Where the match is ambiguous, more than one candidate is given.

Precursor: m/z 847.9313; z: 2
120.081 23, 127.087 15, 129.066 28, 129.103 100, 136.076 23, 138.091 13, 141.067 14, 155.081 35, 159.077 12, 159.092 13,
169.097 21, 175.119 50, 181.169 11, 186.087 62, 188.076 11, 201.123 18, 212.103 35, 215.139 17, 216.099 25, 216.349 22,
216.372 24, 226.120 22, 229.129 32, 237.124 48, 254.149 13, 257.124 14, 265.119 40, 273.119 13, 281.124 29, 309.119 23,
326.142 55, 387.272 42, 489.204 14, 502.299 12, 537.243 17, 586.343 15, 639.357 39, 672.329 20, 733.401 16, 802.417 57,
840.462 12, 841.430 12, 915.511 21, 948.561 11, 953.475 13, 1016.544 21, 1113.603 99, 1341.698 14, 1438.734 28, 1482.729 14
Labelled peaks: y9 at 1113.603, b3 at 186.087, y6 at 802.417, y1 at 175.119, y3 at 387.272, y5 at 639.357, internal-PGG at 212.103, a4 at 229.129, y13 at 1438.734, b2 at 129.066, Y immonium at 136.076, internal-GAP at 226.120, y8 at 1016.544, y7 at 915.511, y12 at 1341.698, b4 at 257.124, y4 at 502.299
Rank 1: AGGAPGGNPTLYHDLVR
Posterior probability: 99%
PTMs: none
Chemical formula: C74H115N23O23
Theoretical neutral mass: 1693.8536 Da
Precursor mass error: -3.3 ppm
Explained intensity: 45%
Bond coverage: 12 of 16
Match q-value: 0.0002
Measured neutral mass: 1693.848 Da
Order not fixed by the main ion series: A1-G2, G6-N8, L15-V16

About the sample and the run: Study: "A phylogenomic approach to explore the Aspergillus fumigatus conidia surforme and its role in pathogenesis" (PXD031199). Conditions of this sample: material: conidial surface peptides (trypsin shaving); medium: potato dextrose agar. Digestion protease: trypsin. Measured on Q Exactive HF.